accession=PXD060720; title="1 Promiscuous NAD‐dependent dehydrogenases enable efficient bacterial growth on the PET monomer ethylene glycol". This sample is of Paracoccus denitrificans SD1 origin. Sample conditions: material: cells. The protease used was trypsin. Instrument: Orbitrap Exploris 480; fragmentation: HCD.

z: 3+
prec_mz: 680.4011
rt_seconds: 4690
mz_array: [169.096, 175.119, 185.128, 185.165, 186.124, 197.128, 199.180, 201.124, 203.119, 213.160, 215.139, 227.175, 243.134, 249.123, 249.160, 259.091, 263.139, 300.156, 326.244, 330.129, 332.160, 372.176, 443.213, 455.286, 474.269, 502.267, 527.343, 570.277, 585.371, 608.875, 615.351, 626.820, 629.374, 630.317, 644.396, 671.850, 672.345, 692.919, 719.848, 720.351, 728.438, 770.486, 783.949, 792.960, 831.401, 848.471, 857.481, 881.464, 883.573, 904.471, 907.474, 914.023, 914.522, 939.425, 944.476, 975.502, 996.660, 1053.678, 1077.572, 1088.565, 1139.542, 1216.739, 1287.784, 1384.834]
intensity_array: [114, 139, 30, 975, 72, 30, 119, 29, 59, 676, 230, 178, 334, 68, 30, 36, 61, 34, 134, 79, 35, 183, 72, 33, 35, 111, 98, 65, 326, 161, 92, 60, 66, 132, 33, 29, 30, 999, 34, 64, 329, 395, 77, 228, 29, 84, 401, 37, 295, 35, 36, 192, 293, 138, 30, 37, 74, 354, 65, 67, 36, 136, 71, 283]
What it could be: {"LVIEEAPAYGLIGKPVTIR": 0.99}
Modified residues: none
Theoretical neutral mass: 2038.1827 Da
Error: -0.6 ppm
Bond coverage: 13 of 18
Taxon: Paracoccus denitrificans
Observed mass: 2038.181 Da
Residues whose order the peaks leave open: L1-V2, G13-K14, P15-I18
Explained peaks:
| m/z | ion |
|---|---|
| 692.92 | y(13)++ |
| 185.17 | a(2) |
| 213.16 | b(2) |
| 857.48 | y(16)++ |
| 770.49 | y(7) |
| 1053.68 | y(10) |
| 243.13 | internal IE |
| 728.44 | y(14)++ |
| 585.37 | y(5) |
| 883.57 | y(8) |
| 914.52 | y(17)++ isotope |
| 1384.83 | y(13) |
| 215.14 | internal TI |
| 792.96 | y(15)++ |
| 914.02 | y(17)++ |
| 372.18 | internal IEE |
| 227.18 | internal LI |
| 608.88 | y(11)++ |
| 175.12 | y(1) |
| 1216.74 | y(11) |
| 326.24 | b(3) |
| 199.18 | internal LI-CO |
| 169.10 | internal AP |
| 502.27 | internal PAYGL |
| 527.34 | y(10)++ |
| 615.35 | internal PAYGLI |
| 848.47 | y(16)-H2O++ |
| 330.13 | internal EEA |
| 783.95 | y(15)-H2O++ |
| 996.66 | y(9) |
| 186.12 | y(3)-H2O++ |
| 443.21 | internal IEEA |
| 1287.78 | y(12) |
| 259.09 | internal EE |
| 332.16 | internal PAY |
| 455.29 | b(4) |
| 644.40 | y(12)++ |
| 197.13 | internal PV |
| 201.12 | internal VT |